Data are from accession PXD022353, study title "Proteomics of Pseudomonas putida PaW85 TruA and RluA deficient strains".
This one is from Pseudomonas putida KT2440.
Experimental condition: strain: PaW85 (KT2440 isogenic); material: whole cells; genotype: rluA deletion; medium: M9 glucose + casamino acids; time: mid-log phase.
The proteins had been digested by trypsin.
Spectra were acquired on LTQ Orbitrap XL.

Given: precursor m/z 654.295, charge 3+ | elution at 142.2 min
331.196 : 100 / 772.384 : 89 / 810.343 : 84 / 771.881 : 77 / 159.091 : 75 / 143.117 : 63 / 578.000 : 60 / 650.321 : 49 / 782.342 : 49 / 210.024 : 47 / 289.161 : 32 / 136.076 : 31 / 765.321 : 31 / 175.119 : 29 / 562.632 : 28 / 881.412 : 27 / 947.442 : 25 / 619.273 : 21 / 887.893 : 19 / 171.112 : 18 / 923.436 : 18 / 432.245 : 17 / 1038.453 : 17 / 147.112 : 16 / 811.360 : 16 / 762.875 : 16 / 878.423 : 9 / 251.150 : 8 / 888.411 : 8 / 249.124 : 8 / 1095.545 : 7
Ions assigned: {"Imm-Y": 136.08, "y1": 147.11, "Imm-W": 159.09, "y3": 331.20, "y4": 432.25, "y6": 650.32, "b6": 765.32, "y7": 810.34, "b7": 878.42, "y15^2": 887.89, "y8": 923.44, "b8": 1038.45}
Call: WSGRYDIC[Carbamidomethyl]IC[Carbamidomethyl]SMTPSK (probable, 85%); or WSGRYDLC[Carbamidomethyl]IC[Carbamidomethyl]SMTPSK (outside chance, 15%)
I/L variants: identical fragment masses.
Modified residues: carbamidomethylation on C8 and carbamidomethylation on C10
Chemical formula: C83H129N23O26S3
Bond coverage: 9 of 15
Protein: Amino acid ABC transporter, periplasmic amino acid-binding protein (PP_0657, Q88Q41)
Order not shown by the fragments: S2-D6, S11-M12, P14-S15